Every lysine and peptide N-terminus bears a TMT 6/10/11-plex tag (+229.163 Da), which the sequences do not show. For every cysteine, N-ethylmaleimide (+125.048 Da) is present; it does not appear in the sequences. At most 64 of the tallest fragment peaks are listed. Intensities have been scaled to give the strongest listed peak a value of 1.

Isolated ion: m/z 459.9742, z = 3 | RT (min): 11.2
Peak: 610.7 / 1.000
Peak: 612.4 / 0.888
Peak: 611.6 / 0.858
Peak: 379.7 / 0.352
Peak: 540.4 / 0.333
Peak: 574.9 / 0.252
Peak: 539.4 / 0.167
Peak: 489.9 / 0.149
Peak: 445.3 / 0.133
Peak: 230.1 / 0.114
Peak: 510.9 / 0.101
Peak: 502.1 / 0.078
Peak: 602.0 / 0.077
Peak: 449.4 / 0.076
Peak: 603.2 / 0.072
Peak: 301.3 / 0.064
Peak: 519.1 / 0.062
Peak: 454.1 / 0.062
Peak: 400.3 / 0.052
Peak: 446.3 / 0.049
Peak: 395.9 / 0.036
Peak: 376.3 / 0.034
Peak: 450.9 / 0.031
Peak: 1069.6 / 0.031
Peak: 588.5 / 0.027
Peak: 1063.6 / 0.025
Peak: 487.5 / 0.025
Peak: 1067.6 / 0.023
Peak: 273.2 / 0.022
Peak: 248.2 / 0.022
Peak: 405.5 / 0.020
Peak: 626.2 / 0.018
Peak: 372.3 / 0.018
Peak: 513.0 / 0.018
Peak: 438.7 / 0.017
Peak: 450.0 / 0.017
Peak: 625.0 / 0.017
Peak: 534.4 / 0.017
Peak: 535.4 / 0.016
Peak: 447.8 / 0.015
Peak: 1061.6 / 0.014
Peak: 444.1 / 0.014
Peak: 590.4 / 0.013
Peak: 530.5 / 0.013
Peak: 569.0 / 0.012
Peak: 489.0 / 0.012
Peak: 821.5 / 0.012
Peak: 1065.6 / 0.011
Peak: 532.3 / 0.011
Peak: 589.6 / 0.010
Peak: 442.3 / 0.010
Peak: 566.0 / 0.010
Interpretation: AVSTGKK
Confidence: good
Chemical formula: C53[13C]12H115N12[15N]3O16
Share of listed intensity explained: 13%
Backbone bonds with an ion: 5 of 6
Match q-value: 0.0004
Protein's organism: Mus musculus
Measured neutral mass: 1376.901 Da
Stretches of unproven order: G5-K6
Ion assignments: 273.2 a1, 301.3 b1, 376.3 y1, 395.9 y3 2+, 400.3 b2, 454.1 precursor-H2O 3+, 487.5 b3, 489.9 y5 2+, 502.1 b6 2+, 539.4 y6 2+, 588.5 b4, 589.6 b4 isotope

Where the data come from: Biological source: Mus musculus. The enzyme used for digestion was trypsin. Note that the data were acquired on LTQ Orbitrap Velos with CID fragmentation. Low-resolution MS/MS; allow 0.5 m/z on fragment masses.